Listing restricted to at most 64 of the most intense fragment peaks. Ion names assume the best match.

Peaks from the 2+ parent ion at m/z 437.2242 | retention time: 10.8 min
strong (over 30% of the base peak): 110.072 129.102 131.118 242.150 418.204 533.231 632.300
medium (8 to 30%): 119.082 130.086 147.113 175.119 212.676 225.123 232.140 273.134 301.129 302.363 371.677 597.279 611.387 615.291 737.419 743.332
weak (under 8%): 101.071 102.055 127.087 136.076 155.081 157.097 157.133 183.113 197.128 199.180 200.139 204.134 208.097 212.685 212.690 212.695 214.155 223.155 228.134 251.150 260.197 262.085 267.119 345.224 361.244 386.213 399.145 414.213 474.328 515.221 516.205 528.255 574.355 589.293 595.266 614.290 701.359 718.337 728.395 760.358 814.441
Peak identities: 632.30 [y6] | 533.23 [y5] | 242.15 [b2] | 418.20 [y4] | 225.12 [b2-NH3] | 743.33 [y7-NH3] | 232.14 [y2] | 371.68 [y7-H2O++] | 175.12 [y1] | 516.21 [y5-NH3] | 760.36 [y7] | 214.16 [a2] | 200.14 [int. QV-CO] | 614.29 [y6-H2O] | 267.12 [y5++] | 102.06 [imm. E] | 228.13 [int. QV] | 101.07 [imm. Q] | 515.22 [y5-H2O]
Best candidate: LQVN(deam)GEGR (prob. 0.99)
Modified residues: deamidation on N4; Matched intensity: 49%; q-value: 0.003; Precursor neutral mass: 872.434 Da

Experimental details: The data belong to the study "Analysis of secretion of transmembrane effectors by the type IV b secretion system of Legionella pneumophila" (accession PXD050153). The biological source of the sample is Legionella pneumophila. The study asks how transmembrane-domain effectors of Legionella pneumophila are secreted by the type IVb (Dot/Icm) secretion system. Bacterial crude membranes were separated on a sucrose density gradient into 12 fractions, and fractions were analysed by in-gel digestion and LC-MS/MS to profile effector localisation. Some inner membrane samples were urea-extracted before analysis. Proteolysis: trypsin. Note that the data were acquired on Q Exactive with HCD fragmentation.